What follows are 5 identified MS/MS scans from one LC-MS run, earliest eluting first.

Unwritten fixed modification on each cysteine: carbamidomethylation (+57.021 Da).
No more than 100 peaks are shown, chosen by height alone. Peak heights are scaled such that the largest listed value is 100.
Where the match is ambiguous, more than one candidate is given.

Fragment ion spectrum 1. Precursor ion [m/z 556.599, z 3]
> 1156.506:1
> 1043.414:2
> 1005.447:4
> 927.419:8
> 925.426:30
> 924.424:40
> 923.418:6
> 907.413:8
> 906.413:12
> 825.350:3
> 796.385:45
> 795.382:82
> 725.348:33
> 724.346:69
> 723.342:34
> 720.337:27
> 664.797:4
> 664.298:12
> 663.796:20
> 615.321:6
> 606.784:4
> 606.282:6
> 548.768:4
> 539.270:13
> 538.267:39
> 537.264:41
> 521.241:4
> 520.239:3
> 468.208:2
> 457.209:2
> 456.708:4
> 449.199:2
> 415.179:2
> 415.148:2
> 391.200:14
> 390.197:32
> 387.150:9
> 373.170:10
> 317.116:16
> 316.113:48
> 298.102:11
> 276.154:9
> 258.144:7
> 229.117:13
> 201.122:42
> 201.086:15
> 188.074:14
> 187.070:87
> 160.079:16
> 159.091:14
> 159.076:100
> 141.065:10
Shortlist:
1. DLIDDLAHCPAYHK (prob. 90%)
Molecular formula: C73H110N20O23S; Theoretical neutral mass: 1666.7773 Da; Backbone bonds with an ion: 6 of 13
Annotation:
  201.122 a2
  229.117 b2
  456.708 y7 2+
  457.209 y7 2+ isotope
  548.768 y9 2+
  606.282 y10 2+
  606.784 y10 2+ isotope
  615.321 y5
  663.796 y11 2+
  664.298 y11 2+ isotope
  664.797 y11 2+ 2nd isotope
  720.337 y12 2+

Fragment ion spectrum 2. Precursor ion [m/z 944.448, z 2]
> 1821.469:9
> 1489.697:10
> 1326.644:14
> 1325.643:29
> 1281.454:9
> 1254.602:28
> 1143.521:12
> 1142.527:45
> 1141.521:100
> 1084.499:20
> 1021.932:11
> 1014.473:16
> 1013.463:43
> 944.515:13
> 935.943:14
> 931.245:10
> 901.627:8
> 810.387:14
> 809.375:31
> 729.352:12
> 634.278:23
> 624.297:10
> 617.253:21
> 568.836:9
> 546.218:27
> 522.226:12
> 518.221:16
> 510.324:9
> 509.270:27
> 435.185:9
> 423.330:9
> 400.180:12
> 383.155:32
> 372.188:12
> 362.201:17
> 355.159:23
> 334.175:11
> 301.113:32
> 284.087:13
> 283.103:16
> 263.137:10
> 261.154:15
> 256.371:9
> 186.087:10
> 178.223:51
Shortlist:
1. QGDVYAIGAGFGQDFTGGK (prob. 99%)
Molecular formula: C84H122N22O28; Theoretical neutral mass: 1886.8799 Da; Backbone bonds with an ion: 13 of 18
Annotation:
  186.087 b2
  261.154 y3
  263.137 internal-VY
  283.103 b3-H2O
  284.087 b3-NH3
  301.113 b3
  334.175 internal-VYA
  362.201 y4
  372.188 a4
  383.155 b4-NH3
  400.180 b4
  435.185 internal-GDVY
  509.270 y5
  546.218 b5-NH3
  617.253 b6-NH3
  624.297 y6
  634.278 b6
  729.352 b7-H2O
  809.375 y8
  1013.463 y10
  1014.473 y10 isotope
  1084.499 y11
  1141.521 y12
  1142.527 y12 isotope
  1143.521 y12 2nd isotope
  1254.602 y13
  1325.643 y14
  1326.644 y14 isotope

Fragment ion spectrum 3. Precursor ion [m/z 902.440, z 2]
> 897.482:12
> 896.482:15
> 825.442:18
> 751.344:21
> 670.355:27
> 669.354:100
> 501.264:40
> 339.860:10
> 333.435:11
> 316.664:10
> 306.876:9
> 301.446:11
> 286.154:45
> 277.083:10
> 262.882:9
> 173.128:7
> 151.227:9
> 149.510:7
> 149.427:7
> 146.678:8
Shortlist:
1. VWLCDSFAGVPAPDAAK (prob. 90%)
Molecular formula: C82H122N20O24S; Theoretical neutral mass: 1802.8662 Da; Backbone bonds with an ion: 5 of 16
Annotation:
  286.154 b2
  501.264 y5
  669.354 y7
  670.355 y7 isotope
  751.344 y15-NH3 2+
  825.442 y9
  896.482 y10
  897.482 y10 isotope

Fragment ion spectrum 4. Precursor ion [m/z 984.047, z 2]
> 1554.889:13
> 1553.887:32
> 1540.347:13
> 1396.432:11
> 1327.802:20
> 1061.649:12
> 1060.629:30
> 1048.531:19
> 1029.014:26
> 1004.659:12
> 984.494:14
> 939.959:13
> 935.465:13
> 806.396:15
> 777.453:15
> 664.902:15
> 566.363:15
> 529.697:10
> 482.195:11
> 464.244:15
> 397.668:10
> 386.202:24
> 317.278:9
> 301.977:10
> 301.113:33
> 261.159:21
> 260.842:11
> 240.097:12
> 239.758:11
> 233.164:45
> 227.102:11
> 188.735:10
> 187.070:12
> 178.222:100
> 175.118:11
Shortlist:
1. GENIPEPGIPESFKVLLK (prob. 90%)
Molecular formula: C91H147N21O27; Theoretical neutral mass: 1966.0775 Da; Backbone bonds with an ion: 5 of 17
Annotation:
  187.070 b2
  301.113 b3
  777.453 y14 2+
  1060.629 y9
  1327.802 y12
  1553.887 y14
  1554.889 y14 isotope

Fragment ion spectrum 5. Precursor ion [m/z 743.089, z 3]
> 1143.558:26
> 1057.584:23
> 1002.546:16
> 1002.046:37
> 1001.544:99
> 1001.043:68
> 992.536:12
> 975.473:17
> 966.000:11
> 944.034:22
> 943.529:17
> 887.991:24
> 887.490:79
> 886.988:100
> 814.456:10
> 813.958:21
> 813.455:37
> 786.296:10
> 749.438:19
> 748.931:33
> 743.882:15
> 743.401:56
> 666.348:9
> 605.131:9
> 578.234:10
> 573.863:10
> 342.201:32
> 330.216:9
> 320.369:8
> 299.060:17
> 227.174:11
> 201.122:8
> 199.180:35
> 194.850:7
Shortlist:
1. ILDIFEGTQQIQQLVVARR (prob. 90%)
Molecular formula: C99H167N29O29; Theoretical neutral mass: 2226.2485 Da; Backbone bonds with an ion: 6 of 18
Annotation:
  199.180 a2
  227.174 b2
  342.201 b3
  748.931 y13 2+
  749.438 y13 2+ isotope
  813.455 y14 2+
  813.958 y14 2+ isotope
  814.456 y14 2+ 2nd isotope
  886.988 y15 2+
  887.490 y15 2+ isotope
  887.991 y15 2+ 2nd isotope
  943.529 y16 2+
  944.034 y16 2+ isotope
  992.536 y17-NH3 2+
  1001.043 y17 2+
  1001.544 y17 2+ isotope
  1002.046 y17 2+ 2nd isotope
  1002.546 y17 2+ 3rd isotope
  1057.584 y18 2+

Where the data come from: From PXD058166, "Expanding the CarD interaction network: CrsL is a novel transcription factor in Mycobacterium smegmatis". The origin of the sample is Mycolicibacterium smegmatis. Conditions of this sample: material: cells; genotype: CarD-FLAG; treatment: anhydrotetracycline induction; dose: 1 ng/mL anhydrotetracycline; time: exponential phase (6 h); medium: Middlebrook 7H9 with 0.2% glycerol and 0.05% Tween 80; extract: anti-FLAG immunoprecipitation eluate. Protease: trypsin. Mass spectrometer Orbitrap Fusion Lumos, fragmentation HCD.